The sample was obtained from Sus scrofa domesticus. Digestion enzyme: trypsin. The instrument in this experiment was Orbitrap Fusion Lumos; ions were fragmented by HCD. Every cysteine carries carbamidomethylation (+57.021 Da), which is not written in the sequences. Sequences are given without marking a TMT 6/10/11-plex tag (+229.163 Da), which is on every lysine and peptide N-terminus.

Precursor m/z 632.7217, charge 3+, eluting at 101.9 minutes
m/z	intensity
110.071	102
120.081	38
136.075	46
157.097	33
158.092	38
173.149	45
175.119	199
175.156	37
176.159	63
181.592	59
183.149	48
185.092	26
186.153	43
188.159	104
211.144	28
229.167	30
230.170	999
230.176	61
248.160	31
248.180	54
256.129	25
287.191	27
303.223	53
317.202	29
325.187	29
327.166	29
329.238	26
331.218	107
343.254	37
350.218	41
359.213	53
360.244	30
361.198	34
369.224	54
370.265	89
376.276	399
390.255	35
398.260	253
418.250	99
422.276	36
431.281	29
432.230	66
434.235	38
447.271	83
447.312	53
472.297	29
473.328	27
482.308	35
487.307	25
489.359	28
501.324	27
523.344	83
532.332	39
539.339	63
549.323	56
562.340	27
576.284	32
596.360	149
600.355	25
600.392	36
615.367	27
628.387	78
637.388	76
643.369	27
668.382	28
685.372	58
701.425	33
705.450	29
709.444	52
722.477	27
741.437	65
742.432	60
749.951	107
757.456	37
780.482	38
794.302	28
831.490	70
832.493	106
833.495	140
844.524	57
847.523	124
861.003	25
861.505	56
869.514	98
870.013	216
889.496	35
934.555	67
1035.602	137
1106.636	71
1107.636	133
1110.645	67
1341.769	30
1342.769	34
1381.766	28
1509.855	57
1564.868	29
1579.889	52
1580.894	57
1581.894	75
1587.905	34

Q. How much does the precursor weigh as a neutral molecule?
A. 1895.143 Da = 3 × (m/z − 1.00728).

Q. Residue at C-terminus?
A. Lysine (K)

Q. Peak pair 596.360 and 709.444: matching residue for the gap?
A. Gap of 113.084 observed, consistent with residue mass 113.084 for leucine or isoleucine (L/I).

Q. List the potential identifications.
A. {"PAPPLRPSAALGYK": "99%"}

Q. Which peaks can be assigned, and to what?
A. 376.276 [y1] | 539.339 [y2] | 596.360 [y3] | 709.444 [y4] | 780.482 [y5] | 1035.602 [y8] | 701.425 [y11++] | 749.951 [y12++] | 398.260 [b2] | 705.450 [b5] | 431.281 [b6++] | 741.437 [y12-NH3++] | 844.524 [b6-NH3] | 422.276 [b6-H2O++] | 370.265 [a2] | 256.129 [internal PSA] | 327.166 [internal PSAA] | 136.075 [Imm-Y] | 230.170 [cleaved tag]

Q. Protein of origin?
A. Rac/Cdc42 guanine nucleotide exchange factor 6 (ARHGEF6, A0A287AH65), residues 596 to 609 (other genes whose proteins hold it: 6).

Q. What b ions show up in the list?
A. b2, b5 and b6.

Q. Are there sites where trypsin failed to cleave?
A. The peptide contains none.